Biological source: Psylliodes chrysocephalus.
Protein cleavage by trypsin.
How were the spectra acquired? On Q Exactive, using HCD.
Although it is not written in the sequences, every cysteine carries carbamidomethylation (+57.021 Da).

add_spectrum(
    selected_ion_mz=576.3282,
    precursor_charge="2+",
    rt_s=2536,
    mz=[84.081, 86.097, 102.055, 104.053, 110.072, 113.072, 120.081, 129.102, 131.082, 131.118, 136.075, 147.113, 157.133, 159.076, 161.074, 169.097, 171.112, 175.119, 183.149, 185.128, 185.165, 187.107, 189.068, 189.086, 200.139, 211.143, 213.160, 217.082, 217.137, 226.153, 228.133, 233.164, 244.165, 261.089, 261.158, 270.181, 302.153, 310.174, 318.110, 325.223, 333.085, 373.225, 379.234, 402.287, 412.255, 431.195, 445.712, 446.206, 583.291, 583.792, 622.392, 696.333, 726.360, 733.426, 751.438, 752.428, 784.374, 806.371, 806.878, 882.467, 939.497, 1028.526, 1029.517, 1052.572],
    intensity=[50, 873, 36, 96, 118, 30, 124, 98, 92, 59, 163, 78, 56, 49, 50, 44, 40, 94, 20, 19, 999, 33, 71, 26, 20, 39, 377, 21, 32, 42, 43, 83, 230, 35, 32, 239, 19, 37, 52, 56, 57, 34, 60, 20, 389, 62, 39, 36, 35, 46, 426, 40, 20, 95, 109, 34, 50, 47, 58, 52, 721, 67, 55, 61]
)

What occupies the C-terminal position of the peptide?
Lysine [K].

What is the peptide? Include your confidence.
VLGMEPLPAPK 99%

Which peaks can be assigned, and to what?
y1 at 147.11 | y2 at 244.17 | y4 at 412.26 | y6 at 622.39 | y7 at 751.44 | y8 at 882.47 | y9 at 939.50 | y10 at 1052.57 | b2 at 213.16 | b3 at 270.18 | y1-H2O at 129.10 | y2-H2O at 226.15 | y7-H2O at 733.43 | a2 at 185.17 | int GM-CO at 161.07 | int PA at 169.10 | int LG at 171.11 | int PL-CO at 183.15 | int GM at 189.07 | int PL at 211.14 | int ME at 261.09 | int LGM at 302.15 | int GME at 318.11 | int PLPA at 379.23 | int LGME at 431.20 | immonium K-NH3 at 84.08 | immonium L/I at 86.10 | immonium E at 102.06 | immonium M at 104.05

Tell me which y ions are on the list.
y1, y2, y4, y6, y7, y8, y9 and y10.